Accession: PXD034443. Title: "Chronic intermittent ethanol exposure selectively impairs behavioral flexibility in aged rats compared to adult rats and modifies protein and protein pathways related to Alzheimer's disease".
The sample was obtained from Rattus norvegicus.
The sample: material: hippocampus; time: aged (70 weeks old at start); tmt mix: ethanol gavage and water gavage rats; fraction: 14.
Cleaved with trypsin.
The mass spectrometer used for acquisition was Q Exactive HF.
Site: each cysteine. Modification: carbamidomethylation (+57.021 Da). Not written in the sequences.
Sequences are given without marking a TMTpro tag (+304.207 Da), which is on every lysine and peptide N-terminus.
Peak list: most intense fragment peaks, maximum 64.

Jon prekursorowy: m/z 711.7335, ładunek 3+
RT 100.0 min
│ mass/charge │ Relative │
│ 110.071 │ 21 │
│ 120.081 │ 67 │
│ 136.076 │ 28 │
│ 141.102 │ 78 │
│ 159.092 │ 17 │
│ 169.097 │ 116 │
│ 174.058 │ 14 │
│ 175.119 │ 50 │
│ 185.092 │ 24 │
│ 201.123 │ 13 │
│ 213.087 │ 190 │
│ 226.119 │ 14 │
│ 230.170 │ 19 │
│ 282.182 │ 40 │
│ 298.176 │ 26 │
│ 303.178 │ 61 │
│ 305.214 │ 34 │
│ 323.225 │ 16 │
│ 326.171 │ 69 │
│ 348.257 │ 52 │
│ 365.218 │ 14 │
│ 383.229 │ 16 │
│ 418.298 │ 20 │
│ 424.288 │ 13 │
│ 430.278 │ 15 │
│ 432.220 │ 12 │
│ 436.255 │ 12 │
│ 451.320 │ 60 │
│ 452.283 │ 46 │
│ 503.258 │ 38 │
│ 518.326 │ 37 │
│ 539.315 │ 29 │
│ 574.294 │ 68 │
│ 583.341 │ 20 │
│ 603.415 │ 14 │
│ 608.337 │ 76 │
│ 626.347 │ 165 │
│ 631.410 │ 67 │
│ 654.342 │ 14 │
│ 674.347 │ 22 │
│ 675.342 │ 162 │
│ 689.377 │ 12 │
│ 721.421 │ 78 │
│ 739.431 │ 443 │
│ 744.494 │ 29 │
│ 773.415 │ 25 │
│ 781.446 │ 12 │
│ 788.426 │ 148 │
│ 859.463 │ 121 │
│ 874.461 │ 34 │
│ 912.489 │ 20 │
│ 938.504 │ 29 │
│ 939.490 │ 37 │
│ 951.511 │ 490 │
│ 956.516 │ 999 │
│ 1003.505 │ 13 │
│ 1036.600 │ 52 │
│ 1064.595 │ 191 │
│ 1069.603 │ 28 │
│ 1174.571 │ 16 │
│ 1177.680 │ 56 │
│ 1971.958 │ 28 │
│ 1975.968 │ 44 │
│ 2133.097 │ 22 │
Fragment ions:
| m/z | ion |
|---|---|
| 175.12 | y1 +R |
| 303.18 | y2 +Q |
| 432.22 | y3 +E |
| 503.26 | y4 +A |
| 574.29 | y5 +A |
| 675.34 | y6 +T |
| 788.43 | y7 +L |
| 859.46 | y8 +A |
| 956.52 | y9 +P |
| 1069.60 | y10 +I |
| 452.28 | b1 +F |
| 539.32 | b2 +S |
| 626.35 | b3 +S |
| 739.43 | b4 +L |
| 951.51 | b6 +PD |
| 1064.60 | b7 +L |
| 1177.68 | b8 +I |
| 938.50 | y9-18 |
| 939.49 | y9-17 |
| 689.38 | y13-17(2+) |
| 608.34 | b3-18 |
| 721.42 | b4-18 |
| 424.29 | a1 |
| 1036.60 | a7 |
| 141.10 | int. PA-28 |
| 169.10 | int. PA |
| 185.09 | int. PD-28 |
| 201.12 | int. SL |
| 213.09 | int. PD |
| 282.18 | int. IPA |
| 298.18 | int. SLP |
| 326.17 | int. LPD |
| 383.23 | int. PALT |
| 120.08 | immonium F |
| 305.21 | whole tag |
Interpretation: FSSLPDLIPALTAAEQR (confidence 99%)
Modifications: only the fixed ones
Calculated mass: 2132.1802 Da
Precursor mass error: -0.7 ppm
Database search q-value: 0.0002
Source protein: Protein phosphatase 4, regulatory subunit 4 (Ppp4r4, A0A8I6ADF5)
Residues: 479-495
Organism: Rattus norvegicus
Measured neutral mass: 2132.179 Da
Stretches of unproven order: P5-D6